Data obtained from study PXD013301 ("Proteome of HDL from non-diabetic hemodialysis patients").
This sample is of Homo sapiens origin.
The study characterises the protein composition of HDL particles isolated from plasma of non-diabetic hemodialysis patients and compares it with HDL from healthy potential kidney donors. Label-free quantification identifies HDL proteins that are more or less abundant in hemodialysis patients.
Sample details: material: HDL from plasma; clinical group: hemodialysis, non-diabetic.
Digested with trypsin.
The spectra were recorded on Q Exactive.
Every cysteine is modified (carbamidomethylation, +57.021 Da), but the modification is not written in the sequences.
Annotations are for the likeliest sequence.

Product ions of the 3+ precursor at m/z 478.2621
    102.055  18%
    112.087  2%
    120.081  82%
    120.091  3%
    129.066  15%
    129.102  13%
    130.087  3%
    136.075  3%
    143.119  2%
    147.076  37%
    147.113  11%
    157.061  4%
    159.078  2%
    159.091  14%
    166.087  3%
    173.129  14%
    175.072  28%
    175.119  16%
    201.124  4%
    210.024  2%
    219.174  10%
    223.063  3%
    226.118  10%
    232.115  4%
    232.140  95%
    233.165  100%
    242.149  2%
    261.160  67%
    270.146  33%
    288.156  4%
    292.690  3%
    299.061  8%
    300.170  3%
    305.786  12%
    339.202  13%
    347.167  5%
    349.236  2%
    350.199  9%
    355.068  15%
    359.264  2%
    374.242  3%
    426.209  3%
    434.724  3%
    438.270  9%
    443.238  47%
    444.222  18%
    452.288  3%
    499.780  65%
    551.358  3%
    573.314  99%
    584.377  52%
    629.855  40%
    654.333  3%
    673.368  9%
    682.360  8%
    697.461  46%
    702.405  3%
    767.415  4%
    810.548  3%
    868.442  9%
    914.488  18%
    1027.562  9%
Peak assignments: y1 +R = 175.119, y2 +G = 232.140, y3 +N[+0.9840] = 347.167, y4 +P = 444.222, y6^2+ +VR = 350.199, y7^2+ +W = 443.238, y8^2+ +L = 499.780, y9^2+ +F = 573.314, y10^2+ +L = 629.855, y11^2+ +S = 673.368, b2 +SS = 175.072, b3 +L = 288.156, y4-H2O = 426.209, y6-NH3 = 682.360, y7-NH3 = 868.442, y7-NH3^2+ = 434.724, b2-H2O = 157.061, b3-H2O = 270.146, a2 = 147.076, internal SL-CO = 173.129, internal SL = 201.124, internal LF-CO = 233.165, internal LF = 261.160, internal LW = 300.170, internal LFL = 374.242, immonium R-NH3 = 112.087, immonium F = 120.081, immonium W = 159.091
Peptide: SSLFLWVRPN[+0.9840]GR
Match confidence: 99%
Explained intensity: 72%; Bonds covered: 10 of 11; Species: Homo sapiens; Precursor neutral mass: 1431.764 Da; Order not fixed by the main ion series: V7-R8